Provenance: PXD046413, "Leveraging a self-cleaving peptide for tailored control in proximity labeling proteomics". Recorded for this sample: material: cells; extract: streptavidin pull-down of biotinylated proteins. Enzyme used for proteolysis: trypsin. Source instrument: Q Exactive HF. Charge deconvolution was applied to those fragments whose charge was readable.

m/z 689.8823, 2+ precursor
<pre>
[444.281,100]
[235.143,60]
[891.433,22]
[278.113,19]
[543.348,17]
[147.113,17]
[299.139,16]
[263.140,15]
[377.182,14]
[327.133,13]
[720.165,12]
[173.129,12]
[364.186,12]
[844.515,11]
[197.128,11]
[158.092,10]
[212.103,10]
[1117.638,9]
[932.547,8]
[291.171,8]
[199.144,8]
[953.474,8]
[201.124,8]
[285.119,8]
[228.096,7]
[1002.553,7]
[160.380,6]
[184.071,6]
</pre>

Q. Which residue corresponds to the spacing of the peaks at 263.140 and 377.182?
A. The gap equals 114.042 and corresponds to asparagine (N), which has a residue mass of 114.043.

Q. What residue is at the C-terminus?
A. It is lysine (K).

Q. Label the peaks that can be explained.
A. 147.113 [y1+], 173.129 [internal-SL-CO], 197.128 [internal-VP], 201.124 [internal-SL], 235.143 [a2+], 263.140 [b2+], 278.113 [internal-YN], 377.182 [b3+], 444.281 [y4+], 543.348 [y5+], 844.515 [y8+]

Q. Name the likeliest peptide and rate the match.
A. {"VYNASSTIVPSLK": "99%"}

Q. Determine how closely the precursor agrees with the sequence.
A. The calculated value is m/z 689.8825, and the resulting error is -0.2 ppm.

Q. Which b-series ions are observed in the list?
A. b2 and b3.

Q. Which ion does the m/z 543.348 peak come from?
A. The peak at m/z 543.348 is the ion y5+, which here means the last 5 residues (VPSLK), charge 1+.

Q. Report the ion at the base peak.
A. What appears at m/z 444.281 is y4+, namely the last 4 residues (PSLK), charge 1+.